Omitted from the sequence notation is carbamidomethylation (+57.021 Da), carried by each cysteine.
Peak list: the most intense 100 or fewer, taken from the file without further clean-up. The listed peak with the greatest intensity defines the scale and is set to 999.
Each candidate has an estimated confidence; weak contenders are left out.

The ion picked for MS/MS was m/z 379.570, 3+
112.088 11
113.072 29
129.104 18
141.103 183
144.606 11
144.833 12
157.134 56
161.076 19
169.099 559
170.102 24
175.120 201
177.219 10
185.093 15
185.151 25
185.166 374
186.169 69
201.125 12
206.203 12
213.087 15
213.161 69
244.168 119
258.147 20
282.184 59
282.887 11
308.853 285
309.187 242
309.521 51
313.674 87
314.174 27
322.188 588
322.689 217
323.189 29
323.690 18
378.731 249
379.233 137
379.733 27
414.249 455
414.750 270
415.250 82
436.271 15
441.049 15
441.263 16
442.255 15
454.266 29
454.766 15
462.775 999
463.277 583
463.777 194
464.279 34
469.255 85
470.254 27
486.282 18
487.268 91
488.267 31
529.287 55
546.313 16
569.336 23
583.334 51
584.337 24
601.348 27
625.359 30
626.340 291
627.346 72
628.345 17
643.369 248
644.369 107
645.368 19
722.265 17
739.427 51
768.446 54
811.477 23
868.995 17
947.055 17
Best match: VLPAIPSQRR
Probability correct: 0.99
Chemical formula: C50H89N17O13 | Calculated mass: 1135.6826 Da | Bonds covered: 5 of 9 | Order not shown by the fragments: V1-L2, A4-I5, S7-R9
Annotation:
y1	175.120
y4	546.313
y5	643.369
y5++	322.188
y7++	414.249
y8++	462.775
y8+++	308.853
b2	213.161
y3-NH3	442.255
y4-NH3	529.287
y5-H2O	625.359
y5-NH3	626.340
y5-NH3++	313.674
y6-NH3	739.427
y8-NH3++	454.266
a2	185.166
PA-CO internal	141.103
PA internal	169.099
PS internal	185.093
LPA internal	282.184
PSQR internal	469.255
R-NH3 immonium	112.088
PA internal isotope	170.102
a2 isotope	186.169
y8+++ isotope	309.187
y8+++ 2nd isotope	309.521
y5-NH3++ isotope	314.174
y5++ isotope	322.689
y5++ 2nd isotope	323.189
y5++ 3rd isotope	323.690
y7++ isotope	414.750
y7++ 2nd isotope	415.250
y8-NH3++ isotope	454.766
y8++ isotope	463.277
y8++ 2nd isotope	463.777
y8++ 3rd isotope	464.279
PSQR internal isotope	470.254
y5-NH3 isotope	627.346
y5-NH3 2nd isotope	628.345
y5 isotope	644.369
y5 2nd isotope	645.368

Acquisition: Organism: Homo sapiens. Digest: trypsin. Method used for fragmentation: HCD.